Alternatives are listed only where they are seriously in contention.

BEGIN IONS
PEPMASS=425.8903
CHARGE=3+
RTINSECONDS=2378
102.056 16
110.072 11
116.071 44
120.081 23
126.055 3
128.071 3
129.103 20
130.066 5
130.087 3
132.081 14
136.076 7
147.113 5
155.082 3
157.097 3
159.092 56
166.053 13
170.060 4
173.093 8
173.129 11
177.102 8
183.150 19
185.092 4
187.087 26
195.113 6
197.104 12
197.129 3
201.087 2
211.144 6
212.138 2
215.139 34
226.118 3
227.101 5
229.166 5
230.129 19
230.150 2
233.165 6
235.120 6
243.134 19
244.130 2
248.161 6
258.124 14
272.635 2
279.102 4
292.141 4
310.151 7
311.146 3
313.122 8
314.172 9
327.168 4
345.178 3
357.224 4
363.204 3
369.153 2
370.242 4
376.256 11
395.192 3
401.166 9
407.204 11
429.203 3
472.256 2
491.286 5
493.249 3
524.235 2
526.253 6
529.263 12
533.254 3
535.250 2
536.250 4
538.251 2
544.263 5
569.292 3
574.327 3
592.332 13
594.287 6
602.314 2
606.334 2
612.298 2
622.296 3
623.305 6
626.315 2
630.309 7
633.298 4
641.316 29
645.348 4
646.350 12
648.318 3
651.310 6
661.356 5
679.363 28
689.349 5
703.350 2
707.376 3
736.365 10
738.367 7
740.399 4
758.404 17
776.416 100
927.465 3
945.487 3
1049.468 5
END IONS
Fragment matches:
* 147.113 = y1 +K
* 248.161 = y2 +T
* 376.256 = y3 +K
* 491.286 = y4 +D
* 592.332 = y5 +T
* 679.363 = y6 +S
* 776.416 = y7 +P
* 243.134 = b2 +LE
* 314.172 = b3 +A
* 129.103 = y1-H2O
* 130.087 = y1-NH3
* 230.150 = y2-H2O
* 116.071 = y2-NH3^2
* 661.356 = y6-H2O
* 758.404 = y7-H2O
* 215.139 = a2
* 327.168 = internal TDK-H2O
* 345.178 = internal TDK
* 401.166 = internal PSTD
* 529.263 = internal PSTDK
* 630.309 = internal PSTDKT
* 102.056 = immonium E
* 159.092 = immonium W
Ranked matches:
#1 LEAWPSTDKTK [99%]
PTMs: none
Formula: C57H90N14O19
Explained intensity: 47%
Bonds covered: 9 of 10
Precursor neutral mass: 1274.649 Da
Order not shown by the fragments: L1-E2

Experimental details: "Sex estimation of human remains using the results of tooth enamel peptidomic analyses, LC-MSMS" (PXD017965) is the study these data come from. Sample: Homo sapiens. Sample conditions: material: tooth enamel (archaeological remains). Measurement was carried out with no protease digestion. Instrument: Q Exactive.